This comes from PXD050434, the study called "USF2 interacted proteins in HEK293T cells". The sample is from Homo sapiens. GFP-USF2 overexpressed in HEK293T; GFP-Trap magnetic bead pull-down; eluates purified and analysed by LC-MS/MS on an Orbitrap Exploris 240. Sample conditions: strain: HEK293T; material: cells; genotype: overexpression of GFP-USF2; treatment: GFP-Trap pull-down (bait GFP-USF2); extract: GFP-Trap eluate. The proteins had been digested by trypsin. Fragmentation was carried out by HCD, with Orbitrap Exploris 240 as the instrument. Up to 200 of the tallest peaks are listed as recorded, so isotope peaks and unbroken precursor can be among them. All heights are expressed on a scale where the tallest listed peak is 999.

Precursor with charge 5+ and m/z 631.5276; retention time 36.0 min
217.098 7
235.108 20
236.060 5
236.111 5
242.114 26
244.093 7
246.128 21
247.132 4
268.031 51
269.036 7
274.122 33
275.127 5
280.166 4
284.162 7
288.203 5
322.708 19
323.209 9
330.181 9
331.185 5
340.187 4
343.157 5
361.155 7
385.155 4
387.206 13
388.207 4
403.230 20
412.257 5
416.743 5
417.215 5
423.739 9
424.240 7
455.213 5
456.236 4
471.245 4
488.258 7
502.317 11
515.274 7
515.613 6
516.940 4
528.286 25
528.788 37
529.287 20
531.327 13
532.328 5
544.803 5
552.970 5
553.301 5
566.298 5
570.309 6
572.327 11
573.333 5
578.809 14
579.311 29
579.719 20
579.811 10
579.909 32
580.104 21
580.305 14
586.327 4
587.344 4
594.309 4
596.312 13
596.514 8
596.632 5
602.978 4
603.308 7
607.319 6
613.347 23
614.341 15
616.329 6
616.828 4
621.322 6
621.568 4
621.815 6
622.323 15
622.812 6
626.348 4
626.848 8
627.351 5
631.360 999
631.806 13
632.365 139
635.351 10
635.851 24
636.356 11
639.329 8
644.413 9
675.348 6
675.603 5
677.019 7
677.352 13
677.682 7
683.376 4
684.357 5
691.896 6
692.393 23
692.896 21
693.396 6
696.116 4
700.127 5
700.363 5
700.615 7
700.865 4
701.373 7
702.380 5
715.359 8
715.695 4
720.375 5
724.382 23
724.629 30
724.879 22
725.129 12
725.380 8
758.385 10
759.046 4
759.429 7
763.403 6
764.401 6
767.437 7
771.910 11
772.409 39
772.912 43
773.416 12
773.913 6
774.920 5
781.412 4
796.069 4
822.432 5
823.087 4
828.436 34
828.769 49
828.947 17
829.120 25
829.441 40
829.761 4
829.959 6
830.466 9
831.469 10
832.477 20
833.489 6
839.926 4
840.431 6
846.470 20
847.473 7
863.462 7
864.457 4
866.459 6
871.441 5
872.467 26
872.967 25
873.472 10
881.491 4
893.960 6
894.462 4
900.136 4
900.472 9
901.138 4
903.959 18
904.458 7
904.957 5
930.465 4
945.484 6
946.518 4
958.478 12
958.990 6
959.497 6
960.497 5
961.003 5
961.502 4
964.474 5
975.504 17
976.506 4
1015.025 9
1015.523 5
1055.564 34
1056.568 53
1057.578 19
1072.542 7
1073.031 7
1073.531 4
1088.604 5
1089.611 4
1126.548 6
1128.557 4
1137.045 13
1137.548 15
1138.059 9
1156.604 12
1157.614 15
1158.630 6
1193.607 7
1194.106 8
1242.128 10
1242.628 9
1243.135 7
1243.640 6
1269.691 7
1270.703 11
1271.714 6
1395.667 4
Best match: GTTPVSKPLEDIEARPDMQLESDLKLDR, probability 99%
Modified residues: none | Formula: C134H225N37O48S | Monoisotopic mass: 3152.6023 Da | Share of listed intensity explained: 19% | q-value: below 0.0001 | From protein: Supervillin (SVIL, O95425) | Protein positions: 1242-1269 | Organism: Homo sapiens | Order not shown by the fragments: G1-V5, S6-K7, A14-D17, M18-Q19, L26-R28
Peak assignments:
403.23: y3+
531.33: y4+
644.41: y5+
322.71: y5++
759.43: y6+
846.47: y7+
423.74: y7++
975.50: y8+
488.26: y8++
1088.60: y9+
544.80: y9++
893.96: y15++
596.31: y15+++
958.48: y16++
639.33: y16+++
1015.03: y17++
677.02: y17+++
1072.54: y18++
715.36: y18+++
1137.05: y19++
758.39: y19+++
1193.61: y20++
796.07: y20+++
1242.13: y21++
828.44: y21+++
900.14: y23+++
684.36: b13++
903.96: b17++
602.98: b17+++
829.44: y7-NH3+
1128.56: y19-NH3++
242.11: b3-H2O+
675.35: b13-H2O++
284.16: PVS internal
340.19: PLE internal
412.26: PVSK internal
455.21: PLED internal
471.25: LEDI internal
323.21: y5++ isotope
424.24: y7++ isotope
532.33: y4+ isotope
603.31: b17+++ isotope
677.35: y17+++ isotope
677.68: y17+++ 2nd isotope
715.70: y18+++ isotope
828.77: y21+++ isotope
847.47: y7+ isotope
894.46: y15++ isotope
900.47: y23+++ isotope
904.46: b17++ isotope
904.96: b17++ 2nd isotope
976.51: y8+ isotope
1015.52: y17++ isotope
1089.61: y9+ isotope
1137.55: y19++ isotope
1138.06: y19++ 2nd isotope
1194.11: y20++ isotope
1242.63: y21++ isotope
1243.14: y21++ 2nd isotope
1243.64: y21++ 3rd isotope